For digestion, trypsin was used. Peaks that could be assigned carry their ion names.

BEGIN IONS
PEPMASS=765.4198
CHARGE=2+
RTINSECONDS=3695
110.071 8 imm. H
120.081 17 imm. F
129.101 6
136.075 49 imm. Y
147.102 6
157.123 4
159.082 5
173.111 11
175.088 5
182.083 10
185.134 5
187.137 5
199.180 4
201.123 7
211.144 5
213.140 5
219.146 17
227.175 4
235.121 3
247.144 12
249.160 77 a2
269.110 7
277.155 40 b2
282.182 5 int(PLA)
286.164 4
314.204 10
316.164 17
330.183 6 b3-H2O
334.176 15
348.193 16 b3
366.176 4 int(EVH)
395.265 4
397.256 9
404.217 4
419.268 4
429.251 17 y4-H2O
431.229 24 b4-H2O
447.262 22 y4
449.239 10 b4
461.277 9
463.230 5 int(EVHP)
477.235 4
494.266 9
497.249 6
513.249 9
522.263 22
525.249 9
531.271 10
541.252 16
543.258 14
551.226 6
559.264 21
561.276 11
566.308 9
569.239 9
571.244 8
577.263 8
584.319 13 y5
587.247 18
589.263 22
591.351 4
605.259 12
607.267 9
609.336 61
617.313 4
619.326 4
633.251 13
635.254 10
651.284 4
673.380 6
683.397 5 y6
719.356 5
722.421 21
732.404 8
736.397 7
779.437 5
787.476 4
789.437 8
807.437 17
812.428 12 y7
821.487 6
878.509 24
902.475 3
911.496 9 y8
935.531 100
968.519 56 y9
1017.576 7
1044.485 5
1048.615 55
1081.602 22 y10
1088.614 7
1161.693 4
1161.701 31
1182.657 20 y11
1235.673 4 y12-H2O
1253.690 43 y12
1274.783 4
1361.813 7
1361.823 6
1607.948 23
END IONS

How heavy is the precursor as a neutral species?
Multiplying (m/z − 1.00728) by 2 gives a neutral mass of 1528.825 Da.

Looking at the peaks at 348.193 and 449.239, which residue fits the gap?
They sit 101.046 apart, and that matches threonine (T) (residue mass 101.048).

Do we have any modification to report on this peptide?
The answer is no.

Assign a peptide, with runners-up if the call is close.
YIATIGVEVHPLAF
Confidence: 98%

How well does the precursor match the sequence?
Since the calculated m/z is 765.4218, the error works out to -2.6 ppm.

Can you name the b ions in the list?
b2, b3 and b4.

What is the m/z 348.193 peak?
m/z 348.193 = b3; the first 3 residues (YIA), charge 1+.